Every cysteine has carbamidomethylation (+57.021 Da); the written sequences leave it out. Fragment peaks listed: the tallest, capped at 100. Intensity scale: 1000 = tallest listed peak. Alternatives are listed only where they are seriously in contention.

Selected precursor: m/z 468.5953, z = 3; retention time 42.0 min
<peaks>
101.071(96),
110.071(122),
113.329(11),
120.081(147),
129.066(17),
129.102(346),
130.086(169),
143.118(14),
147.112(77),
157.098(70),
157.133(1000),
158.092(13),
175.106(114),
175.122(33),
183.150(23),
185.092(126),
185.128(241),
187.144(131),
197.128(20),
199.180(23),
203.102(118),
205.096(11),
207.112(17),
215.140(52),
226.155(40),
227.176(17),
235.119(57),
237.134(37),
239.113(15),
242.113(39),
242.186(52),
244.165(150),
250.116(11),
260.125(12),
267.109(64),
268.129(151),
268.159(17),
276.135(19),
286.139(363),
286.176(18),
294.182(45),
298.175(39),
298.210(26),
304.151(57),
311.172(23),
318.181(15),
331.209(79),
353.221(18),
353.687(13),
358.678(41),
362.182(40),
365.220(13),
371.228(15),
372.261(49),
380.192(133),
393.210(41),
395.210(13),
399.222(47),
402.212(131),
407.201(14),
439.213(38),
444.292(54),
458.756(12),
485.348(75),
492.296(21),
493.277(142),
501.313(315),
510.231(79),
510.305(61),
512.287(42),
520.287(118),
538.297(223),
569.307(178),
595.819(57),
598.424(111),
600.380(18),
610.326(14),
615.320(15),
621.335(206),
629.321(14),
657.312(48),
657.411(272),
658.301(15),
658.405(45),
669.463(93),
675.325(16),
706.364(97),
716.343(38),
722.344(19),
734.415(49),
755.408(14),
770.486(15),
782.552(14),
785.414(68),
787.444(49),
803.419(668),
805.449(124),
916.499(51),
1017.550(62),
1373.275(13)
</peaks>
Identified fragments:
147.112: y1
294.182: y2
365.220: y3
512.287: y4
569.307: y5
706.364: y6
353.687: y6++
803.419: y7
402.212: y7++
916.499: y8
458.756: y8++
1017.550: y9
610.326: y11++
185.128: b2
286.176: b3
520.287: b10++
129.102: y1-H2O
130.086: y1-NH3
157.133: a2
276.135: internal GFA
286.139: internal TTT-H2O
304.151: internal TTT
657.312: internal PHGFAF
110.071: H immonium
120.081: F immonium
Sequences that fit:
* AITTTIPHGFAFK - high, 99%
PTMs: none | Molecular formula: C67H102N16O17 | Explained intensity: 48% | Backbone bonds with an ion: 11 of 12 | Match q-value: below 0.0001 | Source protein: ABC transporter substrate-binding protein (RAM_46490, A0A9R0P7F7) | Taxon: Amycolatopsis mediterranei | Precursor neutral mass: 1402.764 Da
Probable co-eluting peptide: HEILQLALLKPK, charge 3, m/z 468.30; its peaks: y2 244.165, b2 267.109, y3 372.261, b3 380.192, y4 485.348, b4 493.277, y5 598.424, b5 621.335, y6 669.463, b6 734.415, y7 782.552

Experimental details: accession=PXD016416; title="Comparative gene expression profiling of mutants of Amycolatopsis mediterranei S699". Sample from Amycolatopsis mediterranei S699. Experimental condition: material: cells. The proteins underwent trypsin digestion. MS/MS acquired on Q Exactive.